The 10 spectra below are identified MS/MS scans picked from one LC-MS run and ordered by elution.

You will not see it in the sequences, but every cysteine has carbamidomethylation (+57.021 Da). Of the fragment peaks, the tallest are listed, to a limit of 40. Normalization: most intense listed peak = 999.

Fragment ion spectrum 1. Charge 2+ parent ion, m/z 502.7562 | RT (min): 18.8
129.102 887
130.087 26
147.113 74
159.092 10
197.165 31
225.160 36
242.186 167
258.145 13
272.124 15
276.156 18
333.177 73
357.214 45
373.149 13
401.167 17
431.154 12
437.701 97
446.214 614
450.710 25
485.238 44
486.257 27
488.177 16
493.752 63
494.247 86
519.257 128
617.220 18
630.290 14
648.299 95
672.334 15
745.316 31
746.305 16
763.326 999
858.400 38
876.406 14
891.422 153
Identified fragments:
m/z 147.113: y(1)
m/z 276.156: y(2)
m/z 333.177: y(3)
m/z 519.257: y(4)
m/z 648.299: y(5)
m/z 763.326: y(6)
m/z 891.422: y(7)
m/z 446.214: y(7)(2+)
m/z 242.186: b(2)
m/z 357.214: b(3)
m/z 486.257: b(4)
m/z 672.334: b(5)
m/z 858.400: b(7)
m/z 129.102: y(1)-H2O
m/z 130.087: y(1)-NH3
m/z 258.145: y(2)-H2O
m/z 630.290: y(5)-H2O
m/z 745.316: y(6)-H2O
m/z 746.305: y(6)-NH3
m/z 437.701: y(7)-NH3(2+)
m/z 225.160: b(2)-NH3
m/z 493.752: prec-H2O(2+)
m/z 494.247: prec-NH3(2+)
m/z 373.149: EWG internal
m/z 431.154: DEW internal
m/z 488.177: DEWG internal
m/z 159.092: imm(W)
Shortlist: {"LKDEWGEK": "99%"}

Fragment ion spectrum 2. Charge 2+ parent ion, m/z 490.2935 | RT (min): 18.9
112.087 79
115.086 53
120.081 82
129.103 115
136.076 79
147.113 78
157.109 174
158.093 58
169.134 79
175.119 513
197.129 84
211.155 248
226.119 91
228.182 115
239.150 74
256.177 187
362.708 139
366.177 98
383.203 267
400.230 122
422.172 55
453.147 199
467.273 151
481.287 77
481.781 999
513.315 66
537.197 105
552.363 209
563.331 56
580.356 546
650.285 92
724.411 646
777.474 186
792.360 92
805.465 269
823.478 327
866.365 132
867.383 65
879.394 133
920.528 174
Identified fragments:
m/z 175.119: y(1)
m/z 400.230: y(3)
m/z 513.315: y(4)
m/z 724.411: y(6)
m/z 362.708: y(6)(2+)
m/z 823.478: y(7)
m/z 256.177: b(2)
m/z 467.273: b(4)
m/z 580.356: b(5)
m/z 805.465: b(7)
m/z 157.109: y(1)-H2O
m/z 158.093: y(1)-NH3
m/z 383.203: y(3)-NH3
m/z 239.150: b(2)-NH3
m/z 563.331: b(5)-NH3
m/z 228.182: a(2)
m/z 552.363: a(5)
m/z 777.474: a(7)
m/z 481.287: prec-H2O(2+)
m/z 481.781: prec-NH3(2+)
m/z 169.134: VP-CO internal
m/z 197.129: VP internal
m/z 226.119: PQ internal
m/z 112.087: imm(R-NH3)
Shortlist: {"RVPNLPQR": "98%"}

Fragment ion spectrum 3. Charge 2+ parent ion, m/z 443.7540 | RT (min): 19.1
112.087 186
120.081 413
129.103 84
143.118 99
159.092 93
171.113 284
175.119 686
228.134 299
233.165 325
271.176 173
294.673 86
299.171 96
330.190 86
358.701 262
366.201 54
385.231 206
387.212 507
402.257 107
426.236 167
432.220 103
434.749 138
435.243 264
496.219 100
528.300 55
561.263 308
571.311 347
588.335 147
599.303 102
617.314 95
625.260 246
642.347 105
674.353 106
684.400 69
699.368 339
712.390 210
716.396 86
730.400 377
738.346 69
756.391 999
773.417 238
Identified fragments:
m/z 175.119: y(1)
m/z 402.257: y(3)
m/z 588.335: y(4)
m/z 294.673: y(4)(2+)
m/z 330.190: y(5)(2+)
m/z 716.396: y(6)
m/z 358.701: y(6)(2+)
m/z 773.417: y(7)
m/z 387.212: y(7)(2+)
m/z 171.113: b(2)
m/z 228.134: b(3)
m/z 299.171: b(4)
m/z 712.390: b(7)
m/z 385.231: y(3)-NH3
m/z 571.311: y(4)-NH3
m/z 642.347: y(5)-NH3
m/z 699.368: y(6)-NH3
m/z 756.391: y(7)-NH3
m/z 143.118: a(2)
m/z 271.176: a(4)
m/z 434.749: prec-H2O(2+)
m/z 435.243: prec-NH3(2+)
m/z 112.087: imm(R-NH3)
m/z 159.092: imm(W)
Shortlist: {"LGGAWARR": "99%"}

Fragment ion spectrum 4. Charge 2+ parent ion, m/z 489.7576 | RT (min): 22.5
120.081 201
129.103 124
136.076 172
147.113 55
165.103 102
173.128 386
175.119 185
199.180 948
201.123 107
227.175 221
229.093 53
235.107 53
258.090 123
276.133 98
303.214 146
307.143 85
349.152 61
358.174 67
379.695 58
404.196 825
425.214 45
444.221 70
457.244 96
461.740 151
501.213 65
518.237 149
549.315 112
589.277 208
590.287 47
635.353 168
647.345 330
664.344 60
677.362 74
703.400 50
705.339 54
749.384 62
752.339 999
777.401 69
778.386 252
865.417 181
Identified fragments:
m/z 147.113: y(1)
m/z 307.143: y(2)
m/z 404.196: y(3)
m/z 518.237: y(4)
m/z 589.277: y(5)
m/z 752.339: y(6)
m/z 865.417: y(7)
m/z 227.175: b(2)
m/z 129.103: y(1)-H2O
m/z 501.213: y(4)-NH3
m/z 199.180: a(2)
m/z 235.107: YA internal
m/z 258.090: PC internal
m/z 349.152: YAN internal
m/z 136.076: imm(Y)
Shortlist: {"IIYANPCK": "99%"}

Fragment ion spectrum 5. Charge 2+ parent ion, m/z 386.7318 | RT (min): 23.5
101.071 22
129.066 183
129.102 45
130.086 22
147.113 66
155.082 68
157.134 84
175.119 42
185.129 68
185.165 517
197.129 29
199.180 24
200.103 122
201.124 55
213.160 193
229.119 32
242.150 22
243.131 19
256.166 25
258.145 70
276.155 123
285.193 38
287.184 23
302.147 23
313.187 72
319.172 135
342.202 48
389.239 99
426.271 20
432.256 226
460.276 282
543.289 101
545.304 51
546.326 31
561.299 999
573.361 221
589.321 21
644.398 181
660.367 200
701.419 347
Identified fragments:
m/z 147.113: y(1)
m/z 276.155: y(2)
m/z 389.239: y(3)
m/z 460.276: y(4)
m/z 573.361: y(5)
m/z 287.184: y(5)(2+)
m/z 644.398: y(6)
m/z 701.419: y(7)
m/z 129.066: b(2)
m/z 200.103: b(3)
m/z 313.187: b(4)
m/z 129.102: y(1)-H2O
m/z 130.086: y(1)-NH3
m/z 258.145: y(2)-H2O
m/z 101.071: a(2)
m/z 285.193: a(4)
m/z 242.150: GAL internal
m/z 256.166: ALA internal
Shortlist: {"AGALAIEK": "99%"}

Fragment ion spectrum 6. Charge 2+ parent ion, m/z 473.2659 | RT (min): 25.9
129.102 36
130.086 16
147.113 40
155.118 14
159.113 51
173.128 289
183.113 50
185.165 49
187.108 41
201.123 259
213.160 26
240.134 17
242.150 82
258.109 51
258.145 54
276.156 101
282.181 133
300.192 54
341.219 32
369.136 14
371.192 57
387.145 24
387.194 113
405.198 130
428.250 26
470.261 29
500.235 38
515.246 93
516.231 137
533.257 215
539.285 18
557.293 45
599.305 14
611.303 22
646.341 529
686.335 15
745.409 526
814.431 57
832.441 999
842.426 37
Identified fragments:
m/z 147.113: y(1)
m/z 276.156: y(2)
m/z 405.198: y(3)
m/z 533.257: y(4)
m/z 646.341: y(5)
m/z 745.409: y(6)
m/z 832.441: y(7)
m/z 201.123: b(2)
m/z 300.192: b(3)
m/z 129.102: y(1)-H2O
m/z 130.086: y(1)-NH3
m/z 258.145: y(2)-H2O
m/z 515.246: y(4)-H2O
m/z 516.231: y(4)-NH3
m/z 814.431: y(7)-H2O
m/z 183.113: b(2)-H2O
m/z 282.181: b(3)-H2O
m/z 173.128: a(2)
m/z 159.113: SV-CO internal
m/z 185.165: VL-CO internal
m/z 187.108: SV internal
m/z 213.160: VL internal
m/z 242.150: LQ internal
m/z 258.109: QE internal
m/z 341.219: VLQ internal
m/z 371.192: LQE internal
m/z 428.250: SVLQ internal
m/z 470.261: VLQE internal
m/z 500.235: LQEE internal
Shortlist: {"ISVLQEEK": "99%"}

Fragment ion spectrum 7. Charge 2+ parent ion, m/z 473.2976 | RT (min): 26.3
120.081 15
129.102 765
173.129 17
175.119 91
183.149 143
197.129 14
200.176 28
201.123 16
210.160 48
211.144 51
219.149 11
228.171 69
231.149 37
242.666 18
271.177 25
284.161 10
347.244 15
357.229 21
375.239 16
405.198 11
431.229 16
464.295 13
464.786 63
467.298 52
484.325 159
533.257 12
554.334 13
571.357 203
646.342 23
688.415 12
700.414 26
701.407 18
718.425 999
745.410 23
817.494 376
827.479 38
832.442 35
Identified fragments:
m/z 175.119: y(1)
m/z 484.325: y(4)
m/z 242.666: y(4)(2+)
m/z 571.357: y(5)
m/z 718.425: y(6)
m/z 817.494: y(7)
m/z 228.171: b(2)
m/z 375.239: b(3)
m/z 271.177: y(2)-NH3
m/z 467.298: y(4)-NH3
m/z 554.334: y(5)-NH3
m/z 700.414: y(6)-H2O
m/z 210.160: b(2)-H2O
m/z 211.144: b(2)-NH3
m/z 357.229: b(3)-H2O
m/z 200.176: a(2)
m/z 347.244: a(3)
m/z 464.295: prec-H2O(2+)
m/z 464.786: prec-NH3(2+)
m/z 197.129: PV internal
m/z 284.161: SPV internal
m/z 431.229: VFSP internal
m/z 120.081: imm(F)
Shortlist: {"KVFSPVIR": "99%"}
Probably mixed in: ISVLQEEK (2+), giving b(2) 201.123, y(3) 405.198, y(4) 533.257, y(5) 646.342, y(6) 745.410, y(7) 832.442

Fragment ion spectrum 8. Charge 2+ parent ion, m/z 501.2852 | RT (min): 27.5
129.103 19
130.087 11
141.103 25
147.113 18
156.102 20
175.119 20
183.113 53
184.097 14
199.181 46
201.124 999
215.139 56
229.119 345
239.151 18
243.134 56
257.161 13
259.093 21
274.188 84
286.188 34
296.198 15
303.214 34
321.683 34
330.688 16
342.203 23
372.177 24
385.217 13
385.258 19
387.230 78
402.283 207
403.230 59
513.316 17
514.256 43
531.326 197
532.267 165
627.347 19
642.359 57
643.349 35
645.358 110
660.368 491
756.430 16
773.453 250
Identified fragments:
m/z 147.113: y(1)
m/z 303.214: y(2)
m/z 402.283: y(3)
m/z 531.326: y(4)
m/z 660.368: y(5)
m/z 330.688: y(5)(2+)
m/z 773.453: y(6)
m/z 387.230: y(6)(2+)
m/z 229.119: b(2)
m/z 342.203: b(3)
m/z 129.103: y(1)-H2O
m/z 130.087: y(1)-NH3
m/z 286.188: y(2)-NH3
m/z 385.258: y(3)-NH3
m/z 513.316: y(4)-H2O
m/z 257.161: y(4)-H2O(2+)
m/z 642.359: y(5)-H2O
m/z 321.683: y(5)-H2O(2+)
m/z 756.430: y(6)-NH3
m/z 201.124: a(2)
m/z 215.139: IE-CO internal
m/z 243.134: IE internal
m/z 259.093: EE internal
m/z 372.177: IEE internal
m/z 385.217: EVR internal
Shortlist: {"DLIEEVRK": "99%"}

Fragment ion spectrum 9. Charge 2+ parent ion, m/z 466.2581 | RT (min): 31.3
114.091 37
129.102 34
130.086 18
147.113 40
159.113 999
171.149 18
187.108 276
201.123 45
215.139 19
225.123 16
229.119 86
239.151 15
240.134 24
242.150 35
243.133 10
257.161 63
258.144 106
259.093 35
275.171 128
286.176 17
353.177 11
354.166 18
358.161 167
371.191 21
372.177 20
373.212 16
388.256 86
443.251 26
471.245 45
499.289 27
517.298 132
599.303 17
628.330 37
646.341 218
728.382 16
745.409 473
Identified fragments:
m/z 147.113: y(1)
m/z 275.171: y(2)
m/z 388.256: y(3)
m/z 517.298: y(4)
m/z 646.341: y(5)
m/z 745.409: y(6)
m/z 373.212: y(6)(2+)
m/z 187.108: b(2)
m/z 286.176: b(3)
m/z 129.102: y(1)-H2O
m/z 130.086: y(1)-NH3
m/z 257.161: y(2)-H2O
m/z 258.144: y(2)-NH3
m/z 499.289: y(4)-H2O
m/z 628.330: y(5)-H2O
m/z 728.382: y(6)-NH3
m/z 159.113: a(2)
m/z 201.123: VE-CO internal
m/z 215.139: EI-CO internal
m/z 225.123: EI-H2O internal
m/z 229.119: VE internal
m/z 242.150: IQ internal
m/z 243.133: EI internal
m/z 259.093: EE internal
m/z 354.166: EEI-H2O internal
m/z 358.161: VEE internal
m/z 371.191: EIQ internal
m/z 372.177: EEI internal
m/z 471.245: VEEI internal
Shortlist: {"SVVEEIQK": "99%"}

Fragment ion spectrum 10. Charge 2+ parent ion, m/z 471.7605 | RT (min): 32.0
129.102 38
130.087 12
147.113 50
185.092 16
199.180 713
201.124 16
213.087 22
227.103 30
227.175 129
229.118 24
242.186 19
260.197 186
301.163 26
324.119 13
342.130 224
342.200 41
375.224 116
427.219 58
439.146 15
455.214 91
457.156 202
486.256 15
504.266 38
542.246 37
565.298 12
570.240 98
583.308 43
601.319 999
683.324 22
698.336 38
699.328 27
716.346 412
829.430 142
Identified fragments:
m/z 147.113: y(1)
m/z 260.197: y(2)
m/z 375.224: y(3)
m/z 504.266: y(4)
m/z 601.319: y(5)
m/z 301.163: y(5)(2+)
m/z 716.346: y(6)
m/z 829.430: y(7)
m/z 227.175: b(2)
m/z 342.200: b(3)
m/z 683.324: b(6)
m/z 129.102: y(1)-H2O
m/z 130.087: y(1)-NH3
m/z 242.186: y(2)-H2O
m/z 486.256: y(4)-H2O
m/z 583.308: y(5)-H2O
m/z 698.336: y(6)-H2O
m/z 199.180: a(2)
m/z 185.092: DP-CO internal
m/z 201.124: ID-CO internal
m/z 213.087: DP internal
m/z 227.103: PE internal
m/z 229.118: ID internal
m/z 324.119: DPE-H2O internal
m/z 342.130: DPE internal
m/z 455.214: IDPE internal
m/z 457.156: DPED internal
Shortlist: {"IIDPEDLK": "99%"}

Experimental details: The sample: run type: standard. Dissociation method: HCD. Origin: chemical peptide synthesis.